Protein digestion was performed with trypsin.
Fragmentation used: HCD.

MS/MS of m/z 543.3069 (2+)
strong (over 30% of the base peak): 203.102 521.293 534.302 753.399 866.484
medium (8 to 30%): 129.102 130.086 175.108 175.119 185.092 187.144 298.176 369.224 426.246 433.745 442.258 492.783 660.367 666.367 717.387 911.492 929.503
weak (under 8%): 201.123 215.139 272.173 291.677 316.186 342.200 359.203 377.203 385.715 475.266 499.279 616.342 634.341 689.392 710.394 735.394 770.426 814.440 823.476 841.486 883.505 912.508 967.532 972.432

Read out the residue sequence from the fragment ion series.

The 2+ precursor at m/z 543.3069 corresponds to a neutral mass of 1084.599 Da.

y series | from C-terminus | start H2O + H+ (19.018):
y1 175.119: +156.101 = R
y2 272.173: +97.054 = P
y3 369.224: +97.051 = P
y4 426.246: +57.022 = G
y(n) 770.426: +344.180 = an unassigned stretch
y(n) 883.505: +113.079 = L/I
Final y -> MH+: 202.10 = possibly T + T

b series | from N-terminus | start H+ (1.007):
b2 203.102: +202.095 = possibly A + M, or T + T
b3 316.186: +113.084 = L/I
b(n) 660.367: +344.181 = an unassigned stretch
b(n) 717.387: +57.020 = G
b(n) 814.440: +97.053 = P
b(n) 911.492: +97.052 = P
From the last b ion to the whole peptide (MH+ - H2O): 156.10 = R

Putting the steps together: (202.095 Da)L(344.181 Da)GPPR. This is not a full sequence. Leu and Ile weigh the same, so both are written L.

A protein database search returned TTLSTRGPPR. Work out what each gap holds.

202.095 = TT (calculated 202.095)
344.181 = STR (calculated 344.181)
Its calculated mass is 1084.599 Da, and the precursor gives 1084.599.

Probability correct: 0.99
Ion assignments:
* 175.11 = a2
* 175.12 = y1
* 185.09 = b2-H2O
* 187.14 = internal-TL-CO
* 201.12 = internal-LS
* 203.10 = b2
* 215.14 = internal-TL
* 272.17 = y2
* 291.68 = y5²⁺
* 298.18 = b3-H2O
* 316.19 = b3
* 342.20 = y6²⁺
* 369.22 = y3
* 377.20 = y7-NH3²⁺
* 385.72 = y7²⁺
* 426.25 = y4
* 433.75 = y8-NH3²⁺
* 442.26 = y8²⁺
* 492.78 = y9²⁺
* 534.30 = precursor-H2O²⁺
* 660.37 = b6
* 666.37 = y6-NH3
* 689.39 = a7
* 717.39 = b7
* 753.40 = y7-NH3
* 770.43 = y7
* 814.44 = b8
* 866.48 = y8-NH3
* 883.51 = y8
* 911.49 = b9
* 967.53 = y9-NH3